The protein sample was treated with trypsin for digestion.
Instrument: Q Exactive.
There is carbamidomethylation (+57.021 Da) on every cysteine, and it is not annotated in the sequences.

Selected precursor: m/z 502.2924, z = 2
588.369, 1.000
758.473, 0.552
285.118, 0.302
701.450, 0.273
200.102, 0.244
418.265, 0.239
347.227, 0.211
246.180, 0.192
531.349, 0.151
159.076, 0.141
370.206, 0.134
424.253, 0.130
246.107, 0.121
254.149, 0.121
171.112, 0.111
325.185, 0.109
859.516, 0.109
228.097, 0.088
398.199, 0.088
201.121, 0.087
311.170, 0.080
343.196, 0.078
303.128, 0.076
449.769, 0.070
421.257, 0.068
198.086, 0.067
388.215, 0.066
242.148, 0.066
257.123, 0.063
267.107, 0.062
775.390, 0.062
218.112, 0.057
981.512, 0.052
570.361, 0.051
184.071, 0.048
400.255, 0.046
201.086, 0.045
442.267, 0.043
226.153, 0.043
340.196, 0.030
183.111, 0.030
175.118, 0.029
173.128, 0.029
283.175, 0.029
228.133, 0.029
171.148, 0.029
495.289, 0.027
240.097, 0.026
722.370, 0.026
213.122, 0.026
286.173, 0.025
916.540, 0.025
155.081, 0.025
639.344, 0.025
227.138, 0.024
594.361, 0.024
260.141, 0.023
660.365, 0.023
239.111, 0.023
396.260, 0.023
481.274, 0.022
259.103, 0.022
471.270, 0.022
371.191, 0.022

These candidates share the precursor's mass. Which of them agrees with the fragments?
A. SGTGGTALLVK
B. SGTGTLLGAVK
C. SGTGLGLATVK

Choice C, SGTGLGLATVK. Matches (b and y ions) = 7 for A, 7 for B and 11 for C.

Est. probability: 0.99
Ion assignments:
  159.076 int. GT
  171.112 int. GL
  173.128 int. TV-CO
  183.111 int. TV-H2O
  201.121 int. TV
  218.112 a3
  228.097 b3-H2O
  228.133 int. GLG
  242.148 int. GLA
  246.107 b3
  246.180 y2
  285.118 b4-H2O
  286.173 y6-NH3++
  303.128 b4
  343.196 int. GLAT
  347.227 y3
  398.199 b5-H2O
  400.255 y4-H2O
  418.265 y4
  421.257 y9-H2O++
  449.769 y10-H2O++
  531.349 y5
  570.361 y6-H2O
  588.369 y6
  639.344 b8-H2O
  701.450 y7
  758.473 y8
  859.516 y9
  916.540 y10